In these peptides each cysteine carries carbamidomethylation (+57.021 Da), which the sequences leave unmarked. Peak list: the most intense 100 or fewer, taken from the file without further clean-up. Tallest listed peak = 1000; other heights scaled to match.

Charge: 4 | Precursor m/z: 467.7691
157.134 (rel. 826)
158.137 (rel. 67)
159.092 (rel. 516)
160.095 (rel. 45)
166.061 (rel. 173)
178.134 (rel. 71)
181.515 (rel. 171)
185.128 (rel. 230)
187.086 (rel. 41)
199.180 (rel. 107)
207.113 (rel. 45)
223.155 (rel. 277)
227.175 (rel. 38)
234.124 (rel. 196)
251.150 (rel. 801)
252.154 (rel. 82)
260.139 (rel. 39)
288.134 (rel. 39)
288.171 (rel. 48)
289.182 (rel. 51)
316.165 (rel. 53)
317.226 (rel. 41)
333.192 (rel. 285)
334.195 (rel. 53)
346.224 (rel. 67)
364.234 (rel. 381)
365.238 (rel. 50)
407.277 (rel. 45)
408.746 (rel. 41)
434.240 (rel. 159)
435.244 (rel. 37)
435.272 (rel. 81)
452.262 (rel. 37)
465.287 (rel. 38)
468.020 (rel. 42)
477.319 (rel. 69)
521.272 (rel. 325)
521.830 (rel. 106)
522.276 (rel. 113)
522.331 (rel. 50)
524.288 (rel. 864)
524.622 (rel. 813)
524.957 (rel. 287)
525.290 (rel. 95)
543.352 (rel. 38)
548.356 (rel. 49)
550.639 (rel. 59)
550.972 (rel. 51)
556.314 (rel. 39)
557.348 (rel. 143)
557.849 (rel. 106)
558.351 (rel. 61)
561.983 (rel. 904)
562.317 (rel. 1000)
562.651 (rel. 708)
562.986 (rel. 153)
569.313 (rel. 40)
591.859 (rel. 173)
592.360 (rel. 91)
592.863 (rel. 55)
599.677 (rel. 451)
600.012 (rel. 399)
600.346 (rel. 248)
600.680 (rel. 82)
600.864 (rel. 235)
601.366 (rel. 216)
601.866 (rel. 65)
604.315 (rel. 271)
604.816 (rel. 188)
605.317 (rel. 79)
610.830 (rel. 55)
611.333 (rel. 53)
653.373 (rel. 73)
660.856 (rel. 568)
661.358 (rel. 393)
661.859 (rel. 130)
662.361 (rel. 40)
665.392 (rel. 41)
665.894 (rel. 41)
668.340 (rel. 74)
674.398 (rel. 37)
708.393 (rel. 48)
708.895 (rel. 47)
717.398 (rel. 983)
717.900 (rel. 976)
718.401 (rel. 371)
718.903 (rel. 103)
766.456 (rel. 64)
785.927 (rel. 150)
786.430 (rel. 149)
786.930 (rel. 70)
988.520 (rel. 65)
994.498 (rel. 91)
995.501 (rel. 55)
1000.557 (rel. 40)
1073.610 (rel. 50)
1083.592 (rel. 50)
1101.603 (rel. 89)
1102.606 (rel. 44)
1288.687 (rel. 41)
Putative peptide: ALLHLLGRPAASFSTWK
Certainty: firm, 99%
Alternatives: none found
Modified residues: none
Molecular formula: C88H138N24O21
Error: +0.2 ppm
Protein match: Flagellar radial spoke protein 2 (RSP2, Q6UBQ3)
Position in protein: 499-515
Measured neutral mass: 1867.047 Da
Residues whose order the peaks leave open: G7-R8, P9-A10, W16-K17
What each peak is: y15(3+) iso1 at 562.317, y13(2+) at 717.398, y13(2+) iso1 at 717.900, y15(3+) at 561.983, y14(3+) at 524.288, a2 at 157.134, y14(3+) iso1 at 524.622, internal LH at 251.150, y15(3+) iso2 at 562.651, y12(2+) at 660.856, immonium W at 159.092, y16(3+) at 599.677, y16(3+) iso1 at 600.012, y12(2+) iso1 at 661.358, internal LLH at 364.234, y13(2+) iso2 at 718.401, y4 at 521.272, y14(3+) iso2 at 524.957, y2 at 333.192, internal LH-CO at 223.155, y11(2+) at 604.315, y16(3+) iso2 at 600.346, b12(2+) at 600.864, b2 at 185.128, b12(2+) iso1 at 601.366, y11(2+) iso1 at 604.816, b12-H2O(2+) at 591.859, y3 at 434.240, y15(3+) iso3 at 562.986, y14(2+) at 785.927, y14(2+) iso1 at 786.430, b11(2+) at 557.348, y12(2+) iso2 at 661.859, y4 iso1 at 522.276, internal LL-CO at 199.180, b11(2+) iso1 at 557.849, b10(2+) at 521.830, y13(2+) iso3 at 718.903, y14(3+) iso3 at 525.290, y9 at 994.498, b12-H2O(2+) iso1 at 592.360, y16(3+) iso3 at 600.680, internal LH iso1 at 252.154, b4 at 435.272, y11(2+) iso2 at 605.317, y5 at 668.340, y14(2+) iso2 at 786.930, internal LLHL at 477.319, a2 iso1 at 158.137, b12(2+) iso2 at 601.866, b11(2+) iso2 at 558.351, y9 iso1 at 995.501, b12-H2O(2+) iso2 at 592.863, y2 iso1 at 334.195, y2-NH3 at 316.165, internal LLH iso1 at 365.238, b10(2+) iso1 at 522.331, b5 at 548.356, y13-H2O(2+) at 708.393, y13-H2O(2+) iso1 at 708.895, a4 at 407.277, immonium W iso1 at 160.095, b13-H2O(2+) at 665.392, b13-H2O(2+) iso1 at 665.894, y12(2+) iso3 at 662.361, internal TW-CO at 260.139, internal TW at 288.134, internal LL at 227.175, y3 iso1 at 435.244, b13(2+) at 674.398

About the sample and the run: This sample is of Chlamydomonas reinhardtii origin. Deciliated cilia cross-linked in situ with 1 mM DSSO, acetone precipitated, reduced, alkylated, digested with trypsin/LysC, C18 desalted, fractionated by Superdex 30 size exclusion chromatography; Orbitrap Eclipse LC-MS with FAIMS at several compensation voltages. Conditions of this sample: strain: CC-4422 (dhc1b-3, mt+); genotype: dhc1b-3 temperature-sensitive dynein-2 heavy chain mutant; material: cilia; treatment: 34 °C for 10 hours, in situ DSSO cross-linking; medium: Tris-acetate-phosphate (TAP); extract: DSSO cross-linked peptides, size exclusion chromatography fraction; fraction: SEC C4. Digestion of the proteins employed trypsin. Instrument of acquisition: Orbitrap Eclipse.